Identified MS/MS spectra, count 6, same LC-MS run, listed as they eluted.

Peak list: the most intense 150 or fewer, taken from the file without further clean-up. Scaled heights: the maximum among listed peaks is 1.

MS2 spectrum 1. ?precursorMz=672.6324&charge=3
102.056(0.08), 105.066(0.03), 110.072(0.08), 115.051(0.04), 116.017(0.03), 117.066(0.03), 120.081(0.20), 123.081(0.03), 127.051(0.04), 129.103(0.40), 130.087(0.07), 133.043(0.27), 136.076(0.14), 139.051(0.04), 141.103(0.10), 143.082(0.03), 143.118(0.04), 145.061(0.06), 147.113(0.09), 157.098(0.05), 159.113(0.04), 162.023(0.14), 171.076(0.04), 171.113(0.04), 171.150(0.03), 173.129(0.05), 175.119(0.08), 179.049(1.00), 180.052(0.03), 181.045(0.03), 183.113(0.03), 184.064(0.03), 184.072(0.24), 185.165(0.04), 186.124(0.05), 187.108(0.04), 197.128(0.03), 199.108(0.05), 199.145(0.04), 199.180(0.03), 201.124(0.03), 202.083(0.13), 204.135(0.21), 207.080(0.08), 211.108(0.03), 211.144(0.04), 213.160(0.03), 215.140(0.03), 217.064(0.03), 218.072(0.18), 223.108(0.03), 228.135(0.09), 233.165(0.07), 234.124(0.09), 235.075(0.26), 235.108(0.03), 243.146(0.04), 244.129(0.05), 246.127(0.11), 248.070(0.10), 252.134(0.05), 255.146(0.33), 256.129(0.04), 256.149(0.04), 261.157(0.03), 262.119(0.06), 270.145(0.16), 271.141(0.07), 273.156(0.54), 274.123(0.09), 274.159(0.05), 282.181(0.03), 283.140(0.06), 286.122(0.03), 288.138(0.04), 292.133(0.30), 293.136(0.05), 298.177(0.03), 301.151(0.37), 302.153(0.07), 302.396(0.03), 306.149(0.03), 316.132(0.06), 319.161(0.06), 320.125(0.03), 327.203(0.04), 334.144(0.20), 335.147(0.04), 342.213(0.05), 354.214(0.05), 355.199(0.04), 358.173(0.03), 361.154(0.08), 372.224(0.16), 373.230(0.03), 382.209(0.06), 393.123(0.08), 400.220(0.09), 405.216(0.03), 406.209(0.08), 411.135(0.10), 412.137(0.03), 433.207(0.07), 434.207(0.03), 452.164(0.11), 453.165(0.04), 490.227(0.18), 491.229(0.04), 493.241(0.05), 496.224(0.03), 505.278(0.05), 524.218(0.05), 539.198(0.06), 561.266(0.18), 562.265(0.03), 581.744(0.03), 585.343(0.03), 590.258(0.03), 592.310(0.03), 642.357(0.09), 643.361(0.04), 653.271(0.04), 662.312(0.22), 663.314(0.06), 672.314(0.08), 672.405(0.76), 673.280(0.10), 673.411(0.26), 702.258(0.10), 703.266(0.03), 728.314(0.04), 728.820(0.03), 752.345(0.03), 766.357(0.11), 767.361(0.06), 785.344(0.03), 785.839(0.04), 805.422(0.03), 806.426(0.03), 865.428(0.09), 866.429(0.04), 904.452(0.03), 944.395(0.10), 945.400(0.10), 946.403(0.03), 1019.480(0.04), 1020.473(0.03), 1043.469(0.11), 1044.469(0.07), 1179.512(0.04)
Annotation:
147.113: y1
204.135: y2
319.161: y3
433.207: y4
490.227: y5
662.312: y7
904.452: y8
1019.480: y9
1179.512: y10
590.258: y10²⁺
785.344: y13²⁺
235.075: b2
334.144: b3
561.266: b5
728.314: b11²⁺
129.103: y1-H2O
130.087: y1-NH3
186.124: y2-H2O
187.108: y2-NH3
301.151: y3-H2O
581.744: y10-NH3²⁺
171.076: b2-CH4SO
217.064: b2-H2O
270.145: b3-CH4SO
316.132: b3-H2O
207.080: a2
306.149: a3
327.203: VIN internal
102.056: imm E
120.081: imm F
133.043: imm C(cam)
302.153: y3-H2O isotope
335.147: b3 isotope
434.207: y4 isotope
491.229: y5 isotope
562.265: b5 isotope
663.314: y7 isotope
728.820: b11²⁺ isotope
785.839: y13²⁺ isotope
Call: M(ox)SVINFEC(cam)N(deam)K(gg)TAGNDGK
Estimated confidence: probable
Intensity explained: 30%
Species: Homo sapiens

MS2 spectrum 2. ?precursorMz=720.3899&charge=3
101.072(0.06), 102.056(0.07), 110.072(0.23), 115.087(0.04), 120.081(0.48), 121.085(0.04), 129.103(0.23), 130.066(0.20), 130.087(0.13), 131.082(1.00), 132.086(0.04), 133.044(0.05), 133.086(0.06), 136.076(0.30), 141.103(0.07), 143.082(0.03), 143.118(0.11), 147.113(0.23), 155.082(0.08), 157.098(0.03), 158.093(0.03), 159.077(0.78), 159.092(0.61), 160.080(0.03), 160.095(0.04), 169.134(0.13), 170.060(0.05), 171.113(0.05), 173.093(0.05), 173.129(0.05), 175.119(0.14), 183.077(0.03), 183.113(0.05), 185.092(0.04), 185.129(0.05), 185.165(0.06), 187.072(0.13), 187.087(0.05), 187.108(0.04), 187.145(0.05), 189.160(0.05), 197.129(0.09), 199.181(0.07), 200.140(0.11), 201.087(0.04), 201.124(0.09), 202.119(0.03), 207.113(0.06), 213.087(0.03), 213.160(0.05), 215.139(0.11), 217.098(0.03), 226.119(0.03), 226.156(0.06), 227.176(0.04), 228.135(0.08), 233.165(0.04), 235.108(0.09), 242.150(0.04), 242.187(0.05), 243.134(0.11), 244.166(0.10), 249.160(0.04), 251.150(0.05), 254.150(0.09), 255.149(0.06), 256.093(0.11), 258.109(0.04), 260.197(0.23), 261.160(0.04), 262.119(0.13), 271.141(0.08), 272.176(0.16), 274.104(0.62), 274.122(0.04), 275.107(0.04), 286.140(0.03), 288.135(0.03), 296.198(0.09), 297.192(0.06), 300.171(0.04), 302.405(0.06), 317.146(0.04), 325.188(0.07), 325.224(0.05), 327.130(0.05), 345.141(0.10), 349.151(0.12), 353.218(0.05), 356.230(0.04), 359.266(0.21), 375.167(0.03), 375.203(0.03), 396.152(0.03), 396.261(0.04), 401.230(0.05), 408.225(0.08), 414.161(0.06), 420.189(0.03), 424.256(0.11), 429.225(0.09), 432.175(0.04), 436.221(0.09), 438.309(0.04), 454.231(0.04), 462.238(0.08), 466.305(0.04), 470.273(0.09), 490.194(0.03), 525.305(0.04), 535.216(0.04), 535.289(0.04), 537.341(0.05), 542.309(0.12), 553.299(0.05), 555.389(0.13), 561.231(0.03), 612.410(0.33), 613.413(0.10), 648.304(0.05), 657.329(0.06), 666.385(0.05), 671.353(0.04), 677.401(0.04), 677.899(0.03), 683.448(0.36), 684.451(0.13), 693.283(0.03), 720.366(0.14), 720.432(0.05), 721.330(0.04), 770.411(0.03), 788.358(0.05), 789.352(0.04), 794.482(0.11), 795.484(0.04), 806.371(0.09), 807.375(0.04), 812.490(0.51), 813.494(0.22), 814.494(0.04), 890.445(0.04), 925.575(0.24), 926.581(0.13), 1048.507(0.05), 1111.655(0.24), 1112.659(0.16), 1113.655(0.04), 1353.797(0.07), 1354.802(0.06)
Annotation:
147.113: y1
260.197: y2
359.266: y3
555.389: y5
612.410: y6
683.448: y7
812.490: y8
925.575: y9
1111.655: y10
1353.797: y11
677.401: y11²⁺
159.077: b2
274.104: b3
345.141: b4
432.175: b5
693.283: b7
806.371: b8
1048.507: b9
129.103: y1-H2O
130.087: y1-NH3
242.187: y2-H2O
794.482: y8-H2O
256.093: b3-H2O
327.130: b4-H2O
414.161: b5-H2O
561.231: b6-H2O
788.358: b8-H2O
131.082: a2
317.146: a4
155.082: GP internal
169.134: PV-CO internal
173.093: EA-CO internal
183.077: EA-H2O internal
185.165: VL-CO internal
187.072: AN(deam) internal
197.129: PV internal
200.140: NI-CO internal
201.087: EA internal
207.113: SF-CO internal
213.160: VL internal
215.139: IE-CO internal
217.098: SF-H2O internal
226.119: AGP internal
228.135: NI internal
235.108: SF internal
243.134: IE internal
254.150: GPV internal
258.109: AN(deam)A internal
262.119: FN internal
272.176: WI-CO internal
296.198: PVV internal
300.171: WI internal
325.188: AGPV internal
349.151: SFN internal
353.218: GPVV internal
356.230: IK(gg) internal
375.203: FNI internal
401.230: K(gg)W-CO internal
420.189: ASFN internal
429.225: K(gg)W internal
462.238: SFNI internal
470.273: NIK(gg) internal
542.309: IK(gg)W internal
671.353: K(gg)WIE internal
102.056: imm E
120.081: imm F
159.092: imm W
121.085: imm F isotope
132.086: a2 isotope
160.080: b2 isotope
160.095: imm W isotope
275.107: b3 isotope
613.413: y6 isotope
677.899: y11²⁺ isotope
684.451: y7 isotope
795.484: y8-H2O isotope
807.375: b8 isotope
813.494: y8 isotope
814.494: y8 2nd isotope
926.581: y9 isotope
1112.659: y10 isotope
1113.655: y10 2nd isotope
1354.802: y11 isotope
Call: SAN(deam)ASFNIK(gg)WIEAGPVVLK
Estimated confidence: probable
Intensity explained: 73%
Species: Homo sapiens

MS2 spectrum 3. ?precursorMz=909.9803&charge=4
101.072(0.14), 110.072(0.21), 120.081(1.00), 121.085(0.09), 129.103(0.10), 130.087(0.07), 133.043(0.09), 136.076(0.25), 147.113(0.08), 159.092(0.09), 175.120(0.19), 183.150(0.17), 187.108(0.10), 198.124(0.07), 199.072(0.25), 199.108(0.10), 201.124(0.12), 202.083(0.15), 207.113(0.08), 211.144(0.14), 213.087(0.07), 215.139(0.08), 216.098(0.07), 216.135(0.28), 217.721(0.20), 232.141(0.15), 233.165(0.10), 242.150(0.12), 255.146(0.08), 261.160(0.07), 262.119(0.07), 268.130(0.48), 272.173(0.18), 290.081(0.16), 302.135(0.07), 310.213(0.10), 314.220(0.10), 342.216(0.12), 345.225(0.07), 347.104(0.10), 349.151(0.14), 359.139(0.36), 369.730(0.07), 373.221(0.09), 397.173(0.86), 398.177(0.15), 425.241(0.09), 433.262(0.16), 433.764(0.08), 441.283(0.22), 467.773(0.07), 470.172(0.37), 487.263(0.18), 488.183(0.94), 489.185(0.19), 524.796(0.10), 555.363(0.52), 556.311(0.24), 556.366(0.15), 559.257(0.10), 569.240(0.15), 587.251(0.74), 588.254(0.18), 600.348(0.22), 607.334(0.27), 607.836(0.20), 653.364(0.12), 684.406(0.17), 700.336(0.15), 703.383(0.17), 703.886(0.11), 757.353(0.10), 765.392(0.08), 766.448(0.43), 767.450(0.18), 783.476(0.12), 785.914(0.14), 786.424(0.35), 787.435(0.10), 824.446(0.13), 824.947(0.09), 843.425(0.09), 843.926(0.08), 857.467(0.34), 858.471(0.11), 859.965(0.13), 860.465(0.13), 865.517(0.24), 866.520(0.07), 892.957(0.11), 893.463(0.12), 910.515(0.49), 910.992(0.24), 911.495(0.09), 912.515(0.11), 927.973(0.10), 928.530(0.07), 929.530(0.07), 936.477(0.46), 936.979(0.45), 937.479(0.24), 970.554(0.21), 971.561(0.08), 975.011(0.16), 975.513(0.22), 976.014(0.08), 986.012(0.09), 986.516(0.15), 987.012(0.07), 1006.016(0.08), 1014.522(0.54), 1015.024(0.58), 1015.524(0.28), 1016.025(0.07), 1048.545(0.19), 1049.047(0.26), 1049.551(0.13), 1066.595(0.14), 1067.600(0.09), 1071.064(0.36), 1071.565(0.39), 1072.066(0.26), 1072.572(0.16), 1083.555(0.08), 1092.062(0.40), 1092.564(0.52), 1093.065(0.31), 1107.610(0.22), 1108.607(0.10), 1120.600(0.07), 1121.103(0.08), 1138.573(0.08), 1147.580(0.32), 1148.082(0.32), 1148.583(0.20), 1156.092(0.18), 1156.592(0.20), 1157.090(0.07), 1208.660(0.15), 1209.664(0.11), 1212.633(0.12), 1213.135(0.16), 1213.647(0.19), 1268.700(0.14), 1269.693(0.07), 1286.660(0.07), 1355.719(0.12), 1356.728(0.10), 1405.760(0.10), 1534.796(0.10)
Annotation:
175.120: y1
232.141: y2
345.225: y3
555.363: y5
684.406: y6
783.476: y7
912.515: y8
1268.700: y10
1405.760: y11
703.383: y11²⁺
1534.796: y12
824.446: y13²⁺
859.965: y14²⁺
975.011: y16²⁺
1048.545: y17²⁺
1092.062: y18²⁺
1156.092: y19²⁺
1212.633: y20²⁺
342.216: b2
441.283: b3
556.311: b4
653.364: b5
766.448: b6
865.517: b7
433.262: b7²⁺
1066.595: b9
607.334: b10²⁺
1083.555: y18-NH3²⁺
1147.580: y19-NH3²⁺
467.773: b8-H2O²⁺
524.796: b9-H2O²⁺
986.516: b17-H2O²⁺
314.220: a2
302.135: ETA internal
310.213: PIV internal
349.151: SNF internal
425.241: VDPI internal
101.072: imm Q
110.072: imm H
120.081: imm F
121.085: imm F isotope
433.764: b7²⁺ isotope
556.366: y5 isotope
607.836: b10²⁺ isotope
703.886: y11²⁺ isotope
767.450: b6 isotope
824.947: y13²⁺ isotope
860.465: y14²⁺ isotope
866.520: b7 isotope
975.513: y16²⁺ isotope
976.014: y16²⁺ 2nd isotope
987.012: b17-H2O²⁺ isotope
1049.047: y17²⁺ isotope
1049.551: y17²⁺ 2nd isotope
1067.600: b9 isotope
1092.564: y18²⁺ isotope
1093.065: y18²⁺ 2nd isotope
1148.082: y19-NH3²⁺ isotope
1148.583: y19-NH3²⁺ 2nd isotope
1156.592: y19²⁺ isotope
1157.090: y19²⁺ 2nd isotope
1213.135: y20²⁺ isotope
Call: K(gg)VVDPIVSNFLQSFETAIEHNK(gg)EVEPLLGR
Estimated confidence: probable
Intensity explained: 40%
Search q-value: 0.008
Species: Homo sapiens

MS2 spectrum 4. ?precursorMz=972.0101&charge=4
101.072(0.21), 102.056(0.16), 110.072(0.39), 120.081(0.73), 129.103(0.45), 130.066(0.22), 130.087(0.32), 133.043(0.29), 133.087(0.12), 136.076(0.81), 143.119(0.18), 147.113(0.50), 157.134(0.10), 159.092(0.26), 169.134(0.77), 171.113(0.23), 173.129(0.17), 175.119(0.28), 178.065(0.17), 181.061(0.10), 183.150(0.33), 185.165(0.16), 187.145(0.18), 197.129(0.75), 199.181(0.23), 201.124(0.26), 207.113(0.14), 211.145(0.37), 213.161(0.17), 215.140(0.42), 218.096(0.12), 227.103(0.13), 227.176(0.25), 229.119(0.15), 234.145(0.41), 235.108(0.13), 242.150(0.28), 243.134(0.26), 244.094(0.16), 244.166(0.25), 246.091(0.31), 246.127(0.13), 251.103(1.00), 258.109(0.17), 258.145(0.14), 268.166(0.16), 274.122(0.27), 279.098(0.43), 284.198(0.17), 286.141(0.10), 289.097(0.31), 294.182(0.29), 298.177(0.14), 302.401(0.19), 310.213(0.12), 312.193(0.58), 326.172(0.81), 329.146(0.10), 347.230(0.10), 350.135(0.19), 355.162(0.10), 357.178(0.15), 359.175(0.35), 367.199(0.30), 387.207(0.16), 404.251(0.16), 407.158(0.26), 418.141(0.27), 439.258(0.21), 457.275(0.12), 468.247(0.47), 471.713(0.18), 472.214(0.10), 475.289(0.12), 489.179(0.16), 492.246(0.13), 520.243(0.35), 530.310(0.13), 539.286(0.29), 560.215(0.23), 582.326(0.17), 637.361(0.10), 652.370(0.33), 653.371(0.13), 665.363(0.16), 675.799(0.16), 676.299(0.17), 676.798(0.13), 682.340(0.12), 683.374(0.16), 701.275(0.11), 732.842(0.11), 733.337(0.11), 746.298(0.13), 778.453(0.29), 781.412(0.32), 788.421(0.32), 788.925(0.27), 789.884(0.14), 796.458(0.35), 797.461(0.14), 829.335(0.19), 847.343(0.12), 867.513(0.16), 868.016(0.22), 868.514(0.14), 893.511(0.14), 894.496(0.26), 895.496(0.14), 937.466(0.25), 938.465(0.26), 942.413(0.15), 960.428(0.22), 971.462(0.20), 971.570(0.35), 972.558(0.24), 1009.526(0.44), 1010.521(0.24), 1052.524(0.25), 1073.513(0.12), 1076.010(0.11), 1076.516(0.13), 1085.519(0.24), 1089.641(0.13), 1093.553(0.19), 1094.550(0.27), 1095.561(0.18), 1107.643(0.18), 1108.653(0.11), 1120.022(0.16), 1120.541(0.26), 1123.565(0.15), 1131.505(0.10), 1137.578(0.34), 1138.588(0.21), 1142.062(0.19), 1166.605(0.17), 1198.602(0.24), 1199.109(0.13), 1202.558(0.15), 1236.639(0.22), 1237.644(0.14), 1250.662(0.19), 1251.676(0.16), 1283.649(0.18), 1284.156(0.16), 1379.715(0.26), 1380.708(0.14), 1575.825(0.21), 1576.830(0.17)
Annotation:
147.113: y1
367.199: y3
468.247: y4
539.286: y5
652.370: y6
781.412: y7
894.496: y8
1009.526: y9
1137.578: y10
1250.662: y11
1379.715: y12
1575.825: y14
788.421: y14²⁺
289.097: b2
418.141: b3
489.179: b4
560.215: b5
746.298: b6
847.343: b7
960.428: b8
1073.513: b9
1202.558: b10
129.103: y1-H2O
130.087: y1-NH3
829.335: b7-H2O
942.413: b8-H2O
133.043: a1
294.182: TIP-H2O internal
298.177: TPV internal
312.193: TIP internal
326.172: PVE internal
329.146: QEA internal
357.178: IQD internal
359.175: AWT internal
439.258: PVEI internal
582.326: PELK(gg) internal
637.361: PLTPVE internal
682.340: PVEIQD internal
683.374: PELK(gg)T internal
796.458: PELK(gg)TI internal
101.072: imm Q
102.056: imm E
136.076: imm Y
159.092: imm W
653.371: y6 isotope
788.925: y14²⁺ isotope
797.461: PELK(gg)TI internal isotope
895.496: y8 isotope
1010.521: y9 isotope
1138.588: y10 isotope
1251.676: y11 isotope
1380.708: y12 isotope
1576.830: y14 isotope
Call: C(cam)QEAAWTLLEPELK(gg)TIPLTPVEIQDLELATGYK picked at isotope +1
Estimated confidence: secure
Intensity explained: 40%
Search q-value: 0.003
Species: Homo sapiens

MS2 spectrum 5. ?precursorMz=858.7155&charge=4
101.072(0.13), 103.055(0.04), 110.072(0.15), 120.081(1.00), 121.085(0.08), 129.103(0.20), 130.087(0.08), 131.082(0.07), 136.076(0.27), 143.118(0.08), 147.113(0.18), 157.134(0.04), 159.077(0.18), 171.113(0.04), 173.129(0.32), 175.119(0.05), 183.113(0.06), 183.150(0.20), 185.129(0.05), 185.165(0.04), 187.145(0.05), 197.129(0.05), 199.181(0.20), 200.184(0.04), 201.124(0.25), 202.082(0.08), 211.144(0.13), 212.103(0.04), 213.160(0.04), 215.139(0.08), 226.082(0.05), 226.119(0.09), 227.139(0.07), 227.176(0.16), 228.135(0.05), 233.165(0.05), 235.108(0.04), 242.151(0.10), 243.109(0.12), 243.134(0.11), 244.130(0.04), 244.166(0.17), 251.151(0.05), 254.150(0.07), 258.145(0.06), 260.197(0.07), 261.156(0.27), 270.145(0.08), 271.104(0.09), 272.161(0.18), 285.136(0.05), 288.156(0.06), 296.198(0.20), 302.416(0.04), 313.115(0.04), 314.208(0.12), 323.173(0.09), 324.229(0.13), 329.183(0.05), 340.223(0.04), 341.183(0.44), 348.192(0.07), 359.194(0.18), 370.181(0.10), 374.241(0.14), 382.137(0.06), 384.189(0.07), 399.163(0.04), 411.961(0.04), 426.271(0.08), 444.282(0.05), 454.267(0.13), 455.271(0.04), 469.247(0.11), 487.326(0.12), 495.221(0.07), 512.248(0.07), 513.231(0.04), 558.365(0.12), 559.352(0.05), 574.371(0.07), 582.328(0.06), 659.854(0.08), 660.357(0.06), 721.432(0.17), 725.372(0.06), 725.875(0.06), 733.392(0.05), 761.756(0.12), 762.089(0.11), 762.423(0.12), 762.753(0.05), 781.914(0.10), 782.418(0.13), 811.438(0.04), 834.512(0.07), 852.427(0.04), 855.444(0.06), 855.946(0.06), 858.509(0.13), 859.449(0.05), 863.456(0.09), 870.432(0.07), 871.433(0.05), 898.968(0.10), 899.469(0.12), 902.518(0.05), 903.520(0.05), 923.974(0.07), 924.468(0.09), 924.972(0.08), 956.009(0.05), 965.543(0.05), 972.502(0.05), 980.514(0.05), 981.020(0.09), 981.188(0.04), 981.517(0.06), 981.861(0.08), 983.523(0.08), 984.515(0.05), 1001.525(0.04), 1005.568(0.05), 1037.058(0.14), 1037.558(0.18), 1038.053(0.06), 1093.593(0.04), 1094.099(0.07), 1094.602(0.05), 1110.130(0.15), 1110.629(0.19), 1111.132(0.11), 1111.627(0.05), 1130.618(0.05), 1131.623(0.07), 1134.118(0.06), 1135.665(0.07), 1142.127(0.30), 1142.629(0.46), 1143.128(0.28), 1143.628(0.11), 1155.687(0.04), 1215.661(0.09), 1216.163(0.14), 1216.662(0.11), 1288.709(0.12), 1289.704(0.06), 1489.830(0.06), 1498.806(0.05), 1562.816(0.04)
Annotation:
147.113: y1
261.156: y2
131.082: y2²⁺
374.241: y3
487.326: y4
244.166: y4²⁺
558.365: y5
721.432: y6
834.512: y7
965.543: y8
1562.816: y13
781.914: y13²⁺
855.444: y14²⁺
923.974: y15²⁺
980.514: y16²⁺
1037.058: y17²⁺
1093.593: y18²⁺
1142.127: y19²⁺
761.756: y19³⁺
1215.661: y20²⁺
159.077: b2
272.161: b3
359.194: b4
1001.525: b10
129.103: y1-H2O
130.087: y1-NH3
244.130: y2-NH3
1498.806: y13-CH4SO
1110.130: y19-CH4SO²⁺
254.150: b3-H2O
341.183: b4-H2O
454.267: b5-H2O
582.328: b6-H2O
870.432: b9-H2O
983.523: b10-H2O
143.118: GL-CO internal
157.134: AL-CO internal
171.113: GL internal
173.129: LS-CO internal
183.113: LS-H2O internal
183.150: PI-CO internal
185.129: AL internal
199.181: IL-CO internal
201.124: LS internal
202.082: NS internal
211.144: PI internal
227.176: IL internal
228.135: LN internal
235.108: YA internal
242.151: IQ internal
243.109: QN internal
251.151: LH internal
258.145: GLS internal
270.145: SSL-H2O internal
285.136: HF internal
288.156: SSL internal
296.198: LSI-H2O internal
314.208: LSI internal
324.229: PIL internal
329.183: SIQ internal
348.192: SLF internal
574.371: PILLH internal
101.072: imm Q
110.072: imm H
120.081: imm F
136.076: imm Y
121.085: imm F isotope
200.184: IL-CO internal isotope
455.271: b5-H2O isotope
762.089: y19³⁺ isotope
762.423: y19³⁺ 2nd isotope
762.753: y19³⁺ 3rd isotope
782.418: y13²⁺ isotope
855.946: y14²⁺ isotope
871.433: b9-H2O isotope
924.468: y15²⁺ isotope
924.972: y15²⁺ 2nd isotope
981.020: y16²⁺ isotope
981.517: y16²⁺ 2nd isotope
1037.558: y17²⁺ isotope
1038.053: y17²⁺ 2nd isotope
1094.099: y18²⁺ isotope
1094.602: y18²⁺ 2nd isotope
1110.629: y19-CH4SO²⁺ isotope
1111.132: y19-CH4SO²⁺ 2nd isotope
1111.627: y19-CH4SO²⁺ 3rd isotope
1142.629: y19²⁺ isotope
1143.128: y19²⁺ 2nd isotope
1143.628: y19²⁺ 3rd isotope
1216.163: y20²⁺ isotope
1216.662: y20²⁺ 2nd isotope
Call: TGLSIQNSSLFPILLHFHIM(ox)EAMLYALLNK picked at isotope +1
Estimated confidence: probable
Also possible: TGLSIQNSSLFPILLHFHIMEAM(ox)LYALLNK picked at isotope +1 (outside chance)
The site of the modification is ambiguous.
Intensity explained: 75%
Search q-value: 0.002
Species: Homo sapiens

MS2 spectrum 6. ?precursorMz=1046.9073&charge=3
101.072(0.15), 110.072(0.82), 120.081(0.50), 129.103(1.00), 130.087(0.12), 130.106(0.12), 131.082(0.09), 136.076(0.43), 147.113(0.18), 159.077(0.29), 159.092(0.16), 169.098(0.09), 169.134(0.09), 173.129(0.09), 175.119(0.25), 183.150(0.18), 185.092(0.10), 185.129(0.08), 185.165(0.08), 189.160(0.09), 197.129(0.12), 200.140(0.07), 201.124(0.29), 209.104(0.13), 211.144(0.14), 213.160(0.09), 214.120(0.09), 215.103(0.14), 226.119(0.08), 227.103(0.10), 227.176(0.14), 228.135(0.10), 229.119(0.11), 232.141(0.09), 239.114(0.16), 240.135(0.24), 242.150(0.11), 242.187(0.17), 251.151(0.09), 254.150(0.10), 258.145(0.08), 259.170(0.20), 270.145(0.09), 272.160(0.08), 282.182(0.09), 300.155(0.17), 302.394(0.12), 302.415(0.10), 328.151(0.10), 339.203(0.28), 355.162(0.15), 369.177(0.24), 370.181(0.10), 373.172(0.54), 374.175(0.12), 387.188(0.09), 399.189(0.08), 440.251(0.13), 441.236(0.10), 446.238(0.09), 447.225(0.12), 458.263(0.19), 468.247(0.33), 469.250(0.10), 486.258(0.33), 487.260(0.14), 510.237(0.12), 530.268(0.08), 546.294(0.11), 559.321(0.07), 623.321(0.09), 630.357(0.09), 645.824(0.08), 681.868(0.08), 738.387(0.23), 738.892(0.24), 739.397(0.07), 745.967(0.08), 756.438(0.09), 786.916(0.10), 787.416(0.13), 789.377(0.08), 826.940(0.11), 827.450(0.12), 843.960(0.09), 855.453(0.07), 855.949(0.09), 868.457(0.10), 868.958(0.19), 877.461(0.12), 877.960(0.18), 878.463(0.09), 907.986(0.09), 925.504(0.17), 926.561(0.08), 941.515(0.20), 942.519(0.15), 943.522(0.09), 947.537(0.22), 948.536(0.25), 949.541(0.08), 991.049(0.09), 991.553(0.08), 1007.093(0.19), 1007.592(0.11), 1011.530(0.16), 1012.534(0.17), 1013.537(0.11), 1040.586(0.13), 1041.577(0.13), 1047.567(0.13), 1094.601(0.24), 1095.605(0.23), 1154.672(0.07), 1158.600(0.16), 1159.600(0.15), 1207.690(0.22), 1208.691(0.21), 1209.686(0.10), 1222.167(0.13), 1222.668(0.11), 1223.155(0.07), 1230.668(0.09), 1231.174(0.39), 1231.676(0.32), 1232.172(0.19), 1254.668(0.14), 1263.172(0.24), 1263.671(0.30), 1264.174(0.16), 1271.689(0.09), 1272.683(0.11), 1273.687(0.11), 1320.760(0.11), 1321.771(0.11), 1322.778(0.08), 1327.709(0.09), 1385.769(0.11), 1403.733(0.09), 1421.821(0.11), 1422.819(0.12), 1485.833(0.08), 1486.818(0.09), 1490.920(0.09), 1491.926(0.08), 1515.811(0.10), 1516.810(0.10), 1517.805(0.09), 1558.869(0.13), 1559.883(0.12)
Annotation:
175.119: y1
510.237: y4
623.321: y5
1011.530: y9
1158.600: y10
1271.689: y11
159.077: b2
258.145: b3
373.172: b4
486.258: b5
1012.534: b10
1515.811: b14
826.940: b15²⁺
877.461: b16²⁺
446.238: y4-CH4SO
559.321: y5-CH4SO
630.357: y6-CH4SO
947.537: y9-CH4SO
1094.601: y10-CH4SO
1207.690: y11-CH4SO
1254.668: y11-NH3
1421.821: y13-CH4SO
1558.869: y14-CH4SO
240.135: b3-H2O
355.162: b4-H2O
468.247: b5-H2O
868.457: b16-H2O²⁺
131.082: a2
458.263: a5
254.150: ALS-H2O internal
272.160: ALS internal
328.151: PET internal
399.189: PETA internal
110.072: imm H
120.081: imm F
136.076: imm Y
374.175: b4 isotope
469.250: b5-H2O isotope
487.260: b5 isotope
868.958: b16-H2O²⁺ isotope
877.960: b16²⁺ isotope
878.463: b16²⁺ 2nd isotope
948.536: y9-CH4SO isotope
949.541: y9-CH4SO 2nd isotope
1013.537: b10 isotope
1095.605: y10-CH4SO isotope
1159.600: y10 isotope
1208.691: y11-CH4SO isotope
1209.686: y11-CH4SO 2nd isotope
1272.683: y11 isotope
1273.687: y11 2nd isotope
1422.819: y13-CH4SO isotope
1516.810: b14 isotope
1517.805: b14 2nd isotope
1559.883: y14-CH4SO isotope
Call: GTVDLKPETAYNLIHTILFGFLALSTM(ox)R picked at isotope +1
Estimated confidence: probable
Intensity explained: 43%
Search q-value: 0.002
Species: Homo sapiens

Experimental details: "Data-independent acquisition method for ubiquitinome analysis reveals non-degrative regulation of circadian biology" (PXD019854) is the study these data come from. The sample was obtained from Homo sapiens. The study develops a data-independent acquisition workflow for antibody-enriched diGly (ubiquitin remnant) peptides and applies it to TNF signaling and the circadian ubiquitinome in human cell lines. Experimental condition: strain: U2OS; material: cells; treatment: MG132 (proteasome inhibitor); dose: 10 µM; time: 4 h; medium: DMEM with 10% fetal bovine serum; extract: diGly (K-ε-GG) antibody enrichment; fraction: pool P1. The peptides result from digestion with trypsin. The peptide ions were fragmented by HCD; the mass spectrometer was Q Exactive.